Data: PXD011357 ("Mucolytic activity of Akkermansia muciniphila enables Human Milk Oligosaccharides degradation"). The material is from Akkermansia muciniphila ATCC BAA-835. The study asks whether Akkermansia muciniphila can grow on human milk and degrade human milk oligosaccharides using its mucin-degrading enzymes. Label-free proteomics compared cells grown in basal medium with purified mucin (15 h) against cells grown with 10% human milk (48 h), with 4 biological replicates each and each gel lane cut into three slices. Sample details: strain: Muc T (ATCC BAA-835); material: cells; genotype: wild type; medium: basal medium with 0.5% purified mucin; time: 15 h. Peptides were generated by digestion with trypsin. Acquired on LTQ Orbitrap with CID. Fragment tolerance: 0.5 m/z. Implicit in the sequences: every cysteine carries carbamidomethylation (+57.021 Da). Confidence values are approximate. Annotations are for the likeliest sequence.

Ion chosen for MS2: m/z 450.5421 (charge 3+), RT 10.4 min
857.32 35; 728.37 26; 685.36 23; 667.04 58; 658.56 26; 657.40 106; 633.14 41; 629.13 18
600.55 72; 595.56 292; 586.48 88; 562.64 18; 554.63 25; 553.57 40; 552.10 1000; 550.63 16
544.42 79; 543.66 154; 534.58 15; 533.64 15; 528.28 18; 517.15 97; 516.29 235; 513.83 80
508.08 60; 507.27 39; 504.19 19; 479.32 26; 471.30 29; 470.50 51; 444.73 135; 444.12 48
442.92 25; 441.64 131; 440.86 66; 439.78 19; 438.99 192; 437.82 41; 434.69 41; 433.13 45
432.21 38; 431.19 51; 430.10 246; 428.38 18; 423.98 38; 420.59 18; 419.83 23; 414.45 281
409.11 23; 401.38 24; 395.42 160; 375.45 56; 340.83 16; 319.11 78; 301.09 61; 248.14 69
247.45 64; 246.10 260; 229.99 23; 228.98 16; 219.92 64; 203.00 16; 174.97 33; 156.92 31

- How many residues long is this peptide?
  Residues: 11.

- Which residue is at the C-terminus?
  Arginine, written R.

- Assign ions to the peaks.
  246.10	y2 +AR
395.42	y6++
516.29	y8++ +EI
552.10	y9++ +A
595.56	y10++ +S
248.14	b2 +CS
319.11	b3 +A
586.48	y10-H2O++
301.09	b3-H2O
430.10	b4-H2O
543.66	b9-H2O++ or y9-NH3++
444.73	prec-H2O+++
431.19	b4-H2O 13C

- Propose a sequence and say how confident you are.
  1) CSAEIREEEAR	99%